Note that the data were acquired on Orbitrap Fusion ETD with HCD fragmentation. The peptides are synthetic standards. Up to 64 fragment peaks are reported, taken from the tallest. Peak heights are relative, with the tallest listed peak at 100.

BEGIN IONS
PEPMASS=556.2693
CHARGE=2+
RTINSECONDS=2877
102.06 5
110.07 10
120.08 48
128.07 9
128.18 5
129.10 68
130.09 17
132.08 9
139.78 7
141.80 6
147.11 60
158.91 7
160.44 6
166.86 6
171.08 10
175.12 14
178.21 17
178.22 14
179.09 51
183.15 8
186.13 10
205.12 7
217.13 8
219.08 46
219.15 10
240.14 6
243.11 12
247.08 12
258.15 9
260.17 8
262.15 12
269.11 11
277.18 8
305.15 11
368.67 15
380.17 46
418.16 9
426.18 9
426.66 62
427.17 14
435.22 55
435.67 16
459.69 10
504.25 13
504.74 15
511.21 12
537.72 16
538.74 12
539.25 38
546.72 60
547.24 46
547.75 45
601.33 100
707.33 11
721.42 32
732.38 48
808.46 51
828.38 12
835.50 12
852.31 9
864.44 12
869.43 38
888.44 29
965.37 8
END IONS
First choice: NQHMPLESR
Probability: 0.99
Share of listed intensity explained: 28%
Cleavages seen: 5 of 8
Stretches of unproven order: N1-Q2, P5-E7
Marked peaks: 102.06 imm(E), 110.07 imm(H), 175.12 y1+, 243.11 b2+, 262.15 y2+, 380.17 b3+, 435.22 y7++, 511.21 b4+, 547.75 precursor-NH3++, 601.33 y5+, 732.38 y6+, 869.43 y7+